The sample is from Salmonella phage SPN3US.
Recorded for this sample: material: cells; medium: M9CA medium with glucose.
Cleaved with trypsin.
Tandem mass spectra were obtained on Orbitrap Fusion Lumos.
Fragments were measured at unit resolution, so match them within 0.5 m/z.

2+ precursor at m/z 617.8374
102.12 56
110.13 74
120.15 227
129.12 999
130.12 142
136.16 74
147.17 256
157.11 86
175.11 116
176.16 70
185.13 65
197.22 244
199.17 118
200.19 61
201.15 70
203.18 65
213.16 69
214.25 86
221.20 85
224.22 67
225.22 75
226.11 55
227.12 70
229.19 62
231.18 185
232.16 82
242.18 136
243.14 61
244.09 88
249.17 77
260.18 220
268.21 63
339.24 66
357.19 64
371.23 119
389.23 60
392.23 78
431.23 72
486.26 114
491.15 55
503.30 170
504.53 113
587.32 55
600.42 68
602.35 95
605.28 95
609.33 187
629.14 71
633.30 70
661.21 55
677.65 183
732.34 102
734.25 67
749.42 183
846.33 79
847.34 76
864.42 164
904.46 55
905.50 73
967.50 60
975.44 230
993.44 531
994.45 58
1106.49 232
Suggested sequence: KIEDFVNELK (0.99)
Modifications: none
Formula: C56H91N13O18
Monoisotopic mass: 1233.6605 Da
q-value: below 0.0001
Protein: Putative radical SAM superfamily protein 2 (SPN3US_0164, G5DEQ7)
Protein positions: 41-50
Species: Salmonella phage
Observed mass: 1233.660 Da
Order taken from the database: none
What each peak is: {"y1": 147.17, "y2": 260.18, "y3": 389.23, "y4": 503.30, "y5": 602.35, "y6": 749.42, "y7": 864.42, "y8": 993.44, "y9": 1106.49, "b2": 242.18, "b3": 371.23, "b4": 486.26, "b5": 633.30, "b6": 732.34, "b8": 975.44, "y1-H2O": 129.12, "b2-H2O": 224.22, "b2-NH3": 225.22, "a2": 214.25, "imm(F)": 120.15, "y8 isotope": 994.45}